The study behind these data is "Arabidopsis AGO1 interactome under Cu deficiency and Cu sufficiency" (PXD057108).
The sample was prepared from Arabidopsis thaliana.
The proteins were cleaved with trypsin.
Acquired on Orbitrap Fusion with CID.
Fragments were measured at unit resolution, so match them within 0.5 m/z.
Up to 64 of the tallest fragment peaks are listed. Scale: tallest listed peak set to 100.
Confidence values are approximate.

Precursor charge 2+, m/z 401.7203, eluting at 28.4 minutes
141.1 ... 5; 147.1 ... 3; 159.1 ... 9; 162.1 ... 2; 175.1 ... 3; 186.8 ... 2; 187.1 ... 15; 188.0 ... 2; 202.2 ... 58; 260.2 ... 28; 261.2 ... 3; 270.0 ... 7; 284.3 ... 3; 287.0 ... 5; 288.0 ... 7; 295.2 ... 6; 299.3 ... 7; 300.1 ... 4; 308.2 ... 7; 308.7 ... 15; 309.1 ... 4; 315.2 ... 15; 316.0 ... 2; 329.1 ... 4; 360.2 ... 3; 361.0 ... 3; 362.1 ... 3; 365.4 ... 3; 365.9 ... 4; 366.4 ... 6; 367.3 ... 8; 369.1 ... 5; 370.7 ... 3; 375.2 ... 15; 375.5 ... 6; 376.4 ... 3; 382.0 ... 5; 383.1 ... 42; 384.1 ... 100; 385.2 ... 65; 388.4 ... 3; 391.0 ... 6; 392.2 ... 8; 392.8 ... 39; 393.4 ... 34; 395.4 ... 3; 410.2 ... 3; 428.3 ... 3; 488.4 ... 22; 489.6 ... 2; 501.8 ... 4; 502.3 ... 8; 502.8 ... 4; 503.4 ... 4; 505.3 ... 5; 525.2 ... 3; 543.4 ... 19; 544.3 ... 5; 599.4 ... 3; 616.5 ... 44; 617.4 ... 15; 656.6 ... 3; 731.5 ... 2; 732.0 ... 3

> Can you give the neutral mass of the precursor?
Multiplying (m/z − 1.00728) by 2 gives a neutral mass of 801.426 Da.

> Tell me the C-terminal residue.
K, that is, lysine.

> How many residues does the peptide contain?
Residues: 7.

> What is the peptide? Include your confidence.
ADQIDLK
P(correct): 0.99

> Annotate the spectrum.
{"y1": 147.1, "y2": 260.2, "y3": 375.2, "y4": 488.4, "y5": 616.5, "y5²⁺": 308.7, "y6": 731.5, "b2": 187.1, "b3": 315.2, "b4": 428.3, "b5": 543.4, "y5-NH3": 599.4, "b4-H2O": 410.2, "a2": 159.1, "parent-H2O²⁺": 392.8, "b5 M+1": 544.3, "y5 M+1": 617.4}